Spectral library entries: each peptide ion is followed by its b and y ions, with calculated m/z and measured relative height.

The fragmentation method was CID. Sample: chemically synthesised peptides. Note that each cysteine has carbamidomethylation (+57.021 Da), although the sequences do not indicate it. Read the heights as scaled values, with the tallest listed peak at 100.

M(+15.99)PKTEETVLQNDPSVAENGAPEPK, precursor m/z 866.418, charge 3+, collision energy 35
356.685 10% y7 2+;
373.208 2% y3;
417.189 5% b7 2+;
421.206 2% y8 2+;
466.723 10% b8 2+;
470.261 55% y4;
474.238 5% b4;
506.259 5% y10 2+;
523.265 14% b9 2+;
541.298 14% y5;
587.295 21% b10 2+;
598.320 83% y6;
603.281 10% b5;
644.316 14% b11 2+;
655.815 10% y13 2+;
701.830 98% b12 2+;
712.362 21% y7;
732.323 10% b6;
750.356 7% b13 2+;
776.866 29% y15 2+;
793.872 33% b14 2+;
833.371 55% b7;
841.405 33% y8;
843.406 86% b15 2+;
878.925 5% b16 2+;
882.942 2% y17 2+;
912.442 52% y9;
932.439 38% b8;
933.466 21% y18 2+;
943.446 29% b17 2+;
997.987 10% y19 2+;
1000.467 12% b18 2+;
1011.511 36% y10;
1045.523 33% b9;
1062.508 10% y20 2+;
1064.497 100% b20 2+;
1098.543 14% y11;
1113.032 17% y21 2+;
1173.582 17% b10;
1177.079 5% y22 2+;
1177.544 67% b22 2+;
1195.595 52% y12;
1226.071 10% b23 2+;
1287.625 10% b11;
1310.622 7% y13;
1402.652 31% b12;
1424.665 10% y14

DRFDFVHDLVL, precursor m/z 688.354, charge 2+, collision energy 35
459.281 8% y4;
516.730 72% b8 2+;
534.231 5% b4;
573.272 100% b9 2+;
596.340 4% y5;
622.807 96% b10 2+;
630.840 5% y10 2+;
780.367 11% b6;
842.477 1% y7;
917.426 5% b7;
1032.453 3% b8;
1145.537 2% b9

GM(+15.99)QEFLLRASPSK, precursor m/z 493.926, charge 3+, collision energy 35
205.064 7% b2;
323.188 2% y6 2+;
331.198 2% y3;
333.123 2% b3;
379.730 5% y7 2+;
436.272 7% y8 2+;
462.165 2% b4;
509.806 13% y9 2+;
574.327 20% y10 2+;
638.356 100% y11 2+

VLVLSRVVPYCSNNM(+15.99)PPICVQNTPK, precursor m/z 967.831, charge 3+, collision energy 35
577.305 20% y10 2+;
587.315 2% y5;
650.823 3% y11 2+;
668.445 1% b6;
686.383 2% y6;
707.844 2% y12 2+;
767.514 4% b7;
801.427 2% b14 2+;
808.382 3% y14 2+;
846.414 10% y7;
866.582 82% b8;
874.945 27% b15 2+;
888.397 5% y15 2+;
1018.455 100% y17 2+;
1028.540 4% b18 2+;
1056.551 3% y9;
1067.990 4% y18 2+;
1108.555 1% b19 2+;
1126.698 3% b10;
1153.603 31% y10;
1158.089 2% b20 2+;
1222.118 1% b21 2+;
1239.090 1% y21 2+;
1286.729 3% b11;
1300.639 2% y11;
1329.664 4% b23 2+;
1601.847 1% b14;
1748.882 5% b15

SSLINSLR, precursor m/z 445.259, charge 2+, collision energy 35
175.119 14% y1;
288.203 33% y2;
358.227 49% y6 2+;
375.235 16% y3;
401.239 37% b4;
489.278 100% y4;
515.282 5% b5;
602.314 80% b6;
715.446 41% y6

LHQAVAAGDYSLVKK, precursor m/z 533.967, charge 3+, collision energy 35
190.108 2% b3 2+;
244.184 2% y4 2+;
251.150 35% b2;
275.208 3% y2;
287.700 1% y5 2+;
310.679 1% b6 2+;
346.198 2% b7 2+;
369.231 19% y6 2+;
374.276 2% y3;
379.209 6% b3;
426.745 5% y7 2+;
432.222 2% b9 2+;
450.246 4% b4;
455.256 13% y8 2+;
487.360 4% y4;
490.774 15% y9 2+;
526.293 7% y10 2+;
549.314 6% b5;
557.270 2% b11 2+;
574.392 11% y5;
575.827 2% y11 2+;
611.346 25% y12 2+;
613.812 3% b12 2+;
620.352 11% b6;
663.346 4% b13 2+;
675.375 100% y13 2+;
691.389 6% b7;
727.394 3% b14 2+;
737.456 10% y6;
743.904 8% y14 2+;
748.410 3% b8;
852.483 5% y7;
863.437 11% b9;
909.504 13% y8;
980.541 3% y9;
1051.578 4% y10;
1113.532 1% b11;
1325.685 2% b13

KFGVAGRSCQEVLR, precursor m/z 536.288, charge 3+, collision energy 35
258.661 2% y4 2+;
276.171 2% b2;
387.271 3% y3;
432.261 1% b4;
516.314 1% y4;
524.272 5% y8 2+;
552.783 4% y9 2+;
588.301 15% y10 2+;
610.796 2% b11 2+;
637.835 5% y11 2+;
660.330 2% b12 2+;
666.346 94% y12 2+;
716.872 3% b13 2+;
739.880 100% y13 2+

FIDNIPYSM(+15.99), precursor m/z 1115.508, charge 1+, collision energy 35
416.149 1% y3;
490.230 1% b4;
513.201 100% y4;
603.314 8% b5;
626.285 3% y5;
740.328 1% y6;
855.355 3% y7;
863.430 5% b7;
950.462 11% b8;
968.439 3% y8

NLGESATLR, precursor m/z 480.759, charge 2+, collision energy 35
175.119 1% y1;
228.134 26% b2;
285.156 4% b3;
288.203 2% y2;
389.251 6% y3;
414.198 11% b4;
423.738 8% y8 2+;
460.288 6% y4;
501.230 2% b5;
547.320 22% y5;
572.267 2% b6;
676.362 10% y6;
733.384 100% y7

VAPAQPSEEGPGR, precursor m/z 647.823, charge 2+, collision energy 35
386.215 2% y4;
467.261 7% b5;
478.725 2% y9 2+;
515.257 1% y5;
562.770 100% y11 2+;
598.289 2% y12 2+;
828.385 27% y8;
956.443 3% y9;
1124.533 2% y11